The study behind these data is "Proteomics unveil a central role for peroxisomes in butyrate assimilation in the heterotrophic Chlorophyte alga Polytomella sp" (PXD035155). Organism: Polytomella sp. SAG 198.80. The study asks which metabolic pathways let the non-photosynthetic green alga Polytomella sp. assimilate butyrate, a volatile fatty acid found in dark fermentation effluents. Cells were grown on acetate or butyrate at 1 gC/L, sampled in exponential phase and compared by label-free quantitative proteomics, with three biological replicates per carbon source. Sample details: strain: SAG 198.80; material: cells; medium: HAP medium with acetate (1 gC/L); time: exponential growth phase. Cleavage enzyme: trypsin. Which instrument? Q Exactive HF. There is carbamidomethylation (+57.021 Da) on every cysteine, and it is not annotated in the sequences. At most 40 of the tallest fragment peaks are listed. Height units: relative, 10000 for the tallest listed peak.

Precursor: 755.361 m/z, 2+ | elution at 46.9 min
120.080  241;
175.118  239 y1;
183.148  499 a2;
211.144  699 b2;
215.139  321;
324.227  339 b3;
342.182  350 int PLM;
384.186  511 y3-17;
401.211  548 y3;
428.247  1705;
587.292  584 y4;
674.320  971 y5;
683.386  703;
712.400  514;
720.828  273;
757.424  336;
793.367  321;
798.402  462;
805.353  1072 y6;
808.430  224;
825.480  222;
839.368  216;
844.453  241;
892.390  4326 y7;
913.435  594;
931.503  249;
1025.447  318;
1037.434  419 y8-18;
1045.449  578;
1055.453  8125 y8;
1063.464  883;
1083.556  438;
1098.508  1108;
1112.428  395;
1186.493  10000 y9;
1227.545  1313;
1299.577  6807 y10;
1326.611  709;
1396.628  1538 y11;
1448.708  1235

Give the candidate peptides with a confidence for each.
#1 LPLMYSMSWPER	99%

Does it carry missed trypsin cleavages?
None were missed.

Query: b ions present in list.
b2 and b3.

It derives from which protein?
1-deoxy-D-xylulose-5-phosphate reductoisomerase (PPAR00522_LOCUS13279, A0A7S0YID7, Polytomella parva), residues 321 to 332.

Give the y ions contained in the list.
y1, y3, y4, y5, y6, y7, y8, y9, y10 and y11.